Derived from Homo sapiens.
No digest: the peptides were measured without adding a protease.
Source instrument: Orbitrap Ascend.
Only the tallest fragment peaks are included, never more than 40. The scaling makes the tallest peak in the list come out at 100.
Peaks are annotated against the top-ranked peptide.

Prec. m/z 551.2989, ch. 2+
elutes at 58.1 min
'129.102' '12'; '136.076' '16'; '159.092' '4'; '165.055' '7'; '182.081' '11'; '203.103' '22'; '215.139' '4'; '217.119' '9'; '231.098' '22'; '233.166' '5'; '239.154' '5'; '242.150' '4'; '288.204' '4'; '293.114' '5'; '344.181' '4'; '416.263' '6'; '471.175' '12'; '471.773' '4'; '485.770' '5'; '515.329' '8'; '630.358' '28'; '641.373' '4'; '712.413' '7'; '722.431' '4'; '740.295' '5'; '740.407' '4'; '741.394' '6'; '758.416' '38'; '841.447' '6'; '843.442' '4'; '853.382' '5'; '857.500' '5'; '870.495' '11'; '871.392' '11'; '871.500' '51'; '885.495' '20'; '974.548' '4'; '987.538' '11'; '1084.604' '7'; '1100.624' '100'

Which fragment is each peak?
871.50 -> y7 | 758.42 -> y6 | 630.36 -> y5 | 231.10 -> b2 | 203.10 -> a2 | 515.33 -> y4 | 741.39 -> y6-NH3 | 416.26 -> y3 | 288.20 -> y2 | 344.18 -> b3 | 740.41 -> y6-H2O

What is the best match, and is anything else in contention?
TELQDVQRI (99%)

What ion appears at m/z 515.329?
m/z 515.329 is assigned as y4, that is, the last 4 residues (VQRI), charge 1+.

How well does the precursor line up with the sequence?
The error is +0.6 ppm, given a calculated m/z of 551.2986.